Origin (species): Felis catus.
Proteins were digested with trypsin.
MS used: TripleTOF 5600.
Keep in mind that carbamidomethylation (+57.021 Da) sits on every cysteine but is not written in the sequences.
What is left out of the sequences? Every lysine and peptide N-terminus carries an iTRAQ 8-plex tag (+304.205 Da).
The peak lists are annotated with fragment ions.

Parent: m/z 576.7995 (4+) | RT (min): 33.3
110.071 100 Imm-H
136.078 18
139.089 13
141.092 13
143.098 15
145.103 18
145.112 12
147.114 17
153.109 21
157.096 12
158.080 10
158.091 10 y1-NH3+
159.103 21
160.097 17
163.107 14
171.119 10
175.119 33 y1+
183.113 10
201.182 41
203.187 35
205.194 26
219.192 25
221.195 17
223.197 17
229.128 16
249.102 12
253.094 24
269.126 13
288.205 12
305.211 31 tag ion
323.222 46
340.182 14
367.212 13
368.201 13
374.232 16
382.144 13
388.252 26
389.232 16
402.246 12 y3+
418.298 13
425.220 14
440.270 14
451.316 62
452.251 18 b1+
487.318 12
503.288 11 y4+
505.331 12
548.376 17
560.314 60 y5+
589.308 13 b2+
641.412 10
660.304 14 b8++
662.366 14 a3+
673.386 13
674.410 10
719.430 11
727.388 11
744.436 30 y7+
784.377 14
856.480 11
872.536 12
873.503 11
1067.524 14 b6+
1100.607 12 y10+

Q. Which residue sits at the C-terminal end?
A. R, that is, arginine.

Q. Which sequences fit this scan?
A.
1. M[+15.9949]HTTFEHDIQALGTQVR, 0.99

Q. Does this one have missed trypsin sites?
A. The peptide contains none.

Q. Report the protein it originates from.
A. Spectrin beta chain (SPTBN1, A0ABI7VQT8), residues 1847 to 1863.

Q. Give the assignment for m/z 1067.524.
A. Ion b6+ is the peak at m/z 1067.524: the first 6 residues (MHTTFE), charge 1+.

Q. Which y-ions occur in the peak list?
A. y1, y3, y4, y5, y7 and y10.